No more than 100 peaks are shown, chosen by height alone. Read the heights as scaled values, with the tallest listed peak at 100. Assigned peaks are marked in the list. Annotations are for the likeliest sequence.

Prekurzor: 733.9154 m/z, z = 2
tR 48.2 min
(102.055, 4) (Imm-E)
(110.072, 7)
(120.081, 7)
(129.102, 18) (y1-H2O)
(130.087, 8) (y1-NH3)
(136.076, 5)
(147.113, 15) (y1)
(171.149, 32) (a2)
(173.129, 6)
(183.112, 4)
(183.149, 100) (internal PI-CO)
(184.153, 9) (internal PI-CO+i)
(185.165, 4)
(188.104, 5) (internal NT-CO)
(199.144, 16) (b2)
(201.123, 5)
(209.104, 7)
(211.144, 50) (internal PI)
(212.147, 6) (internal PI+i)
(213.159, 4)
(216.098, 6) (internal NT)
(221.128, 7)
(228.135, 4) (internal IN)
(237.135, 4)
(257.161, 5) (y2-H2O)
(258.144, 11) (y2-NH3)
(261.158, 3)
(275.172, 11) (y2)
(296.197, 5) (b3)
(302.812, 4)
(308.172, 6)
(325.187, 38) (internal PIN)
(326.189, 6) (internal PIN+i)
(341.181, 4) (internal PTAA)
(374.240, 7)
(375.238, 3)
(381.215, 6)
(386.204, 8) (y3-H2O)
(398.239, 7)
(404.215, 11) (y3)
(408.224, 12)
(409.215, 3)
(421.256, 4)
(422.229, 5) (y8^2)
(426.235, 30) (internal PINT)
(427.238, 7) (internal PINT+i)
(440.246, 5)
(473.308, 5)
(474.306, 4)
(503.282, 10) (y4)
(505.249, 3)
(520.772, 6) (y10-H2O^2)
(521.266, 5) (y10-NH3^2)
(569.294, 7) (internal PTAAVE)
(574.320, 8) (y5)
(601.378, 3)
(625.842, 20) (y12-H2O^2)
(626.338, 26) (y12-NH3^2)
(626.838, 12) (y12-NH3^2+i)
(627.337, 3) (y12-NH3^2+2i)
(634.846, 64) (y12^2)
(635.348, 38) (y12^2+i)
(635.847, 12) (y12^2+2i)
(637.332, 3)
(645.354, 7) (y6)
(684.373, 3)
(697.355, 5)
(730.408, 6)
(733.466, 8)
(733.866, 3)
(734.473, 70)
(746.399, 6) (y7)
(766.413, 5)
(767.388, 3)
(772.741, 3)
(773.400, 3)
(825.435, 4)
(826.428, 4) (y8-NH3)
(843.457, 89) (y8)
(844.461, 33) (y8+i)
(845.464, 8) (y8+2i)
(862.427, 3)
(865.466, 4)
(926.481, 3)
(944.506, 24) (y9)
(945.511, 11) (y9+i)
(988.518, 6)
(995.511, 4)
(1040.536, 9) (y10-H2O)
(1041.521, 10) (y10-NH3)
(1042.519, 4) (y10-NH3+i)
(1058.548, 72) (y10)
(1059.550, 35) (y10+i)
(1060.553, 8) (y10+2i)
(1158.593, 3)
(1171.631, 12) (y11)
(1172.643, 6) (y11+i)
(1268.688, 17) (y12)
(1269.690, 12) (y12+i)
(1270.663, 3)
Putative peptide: VVPINTPTAAVEQK - 99%
Mods: none | Share of listed intensity explained: 78% | Bond coverage: 12 of 13 | Protein match: tRNA (34-2'-O)-methyltransferase regulator WDR6 (Wdr6, Q99ME2) | Order not fixed by the main ion series: none

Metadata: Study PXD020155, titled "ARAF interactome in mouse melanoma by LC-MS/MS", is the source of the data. The sample is from Mus musculus. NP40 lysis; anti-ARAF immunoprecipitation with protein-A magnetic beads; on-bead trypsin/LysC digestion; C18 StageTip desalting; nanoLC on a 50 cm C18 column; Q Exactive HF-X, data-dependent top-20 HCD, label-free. The protease used was trypsin. Fragment spectra were generated by HCD and measured on Q Exactive HF-X.